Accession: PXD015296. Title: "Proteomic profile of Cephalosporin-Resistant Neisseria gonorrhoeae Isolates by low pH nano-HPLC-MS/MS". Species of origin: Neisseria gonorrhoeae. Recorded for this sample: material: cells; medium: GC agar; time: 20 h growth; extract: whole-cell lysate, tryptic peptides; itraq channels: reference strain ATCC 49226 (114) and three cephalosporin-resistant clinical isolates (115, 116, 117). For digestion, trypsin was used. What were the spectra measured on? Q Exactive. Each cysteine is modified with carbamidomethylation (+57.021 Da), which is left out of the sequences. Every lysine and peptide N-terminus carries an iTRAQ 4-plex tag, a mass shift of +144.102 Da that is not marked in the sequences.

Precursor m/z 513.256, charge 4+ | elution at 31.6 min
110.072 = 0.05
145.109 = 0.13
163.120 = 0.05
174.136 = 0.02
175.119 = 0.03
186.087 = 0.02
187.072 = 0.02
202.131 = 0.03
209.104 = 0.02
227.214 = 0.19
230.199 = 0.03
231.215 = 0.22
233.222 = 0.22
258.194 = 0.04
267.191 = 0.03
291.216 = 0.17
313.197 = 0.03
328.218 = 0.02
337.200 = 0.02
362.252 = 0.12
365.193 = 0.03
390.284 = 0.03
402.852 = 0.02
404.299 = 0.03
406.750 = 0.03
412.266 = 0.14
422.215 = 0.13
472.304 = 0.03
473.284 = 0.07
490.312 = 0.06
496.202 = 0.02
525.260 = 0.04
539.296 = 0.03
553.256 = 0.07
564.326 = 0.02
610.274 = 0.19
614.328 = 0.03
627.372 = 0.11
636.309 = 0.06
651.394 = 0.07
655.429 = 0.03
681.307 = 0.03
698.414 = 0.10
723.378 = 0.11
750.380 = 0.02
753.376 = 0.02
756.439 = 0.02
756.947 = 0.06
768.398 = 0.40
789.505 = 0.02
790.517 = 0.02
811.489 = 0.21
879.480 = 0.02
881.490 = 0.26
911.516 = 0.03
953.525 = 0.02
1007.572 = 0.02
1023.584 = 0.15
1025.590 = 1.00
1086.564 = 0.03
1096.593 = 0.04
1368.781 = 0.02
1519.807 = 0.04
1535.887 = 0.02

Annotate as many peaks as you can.
110.072 is imm. H | 145.109 is cleaved tag | 174.136 is a_1 | 202.131 is b_1 | 291.216 is y_1 | 337.200 is a_2 | 362.252 is y_2 | 365.193 is b_2 | 422.215 is b_3 | 472.304 is y_3-H2O | 473.284 is y_3-NH3 | 490.312 is y_3 | 525.260 is a_4 | 553.256 is b_4 | 610.274 is b_5 | 627.372 is y_4 | 681.307 is b_6 | 698.414 is y_5 | 911.516 is y_7 | 1096.593 is y_9

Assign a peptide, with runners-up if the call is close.
GYGMGASGEGQNVAHQAK
Match probability: 0.99

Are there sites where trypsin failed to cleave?
No missed cleavages.

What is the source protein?
Pyruvate dehydrogenase E1 component (aceE, A0A1D3IEW3), residues 392 to 409; number of other genes with the same peptide: 1.

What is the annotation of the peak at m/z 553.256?
mz=553.256; ion=b_4; description=the first 4 residues (GYGM), charge 1+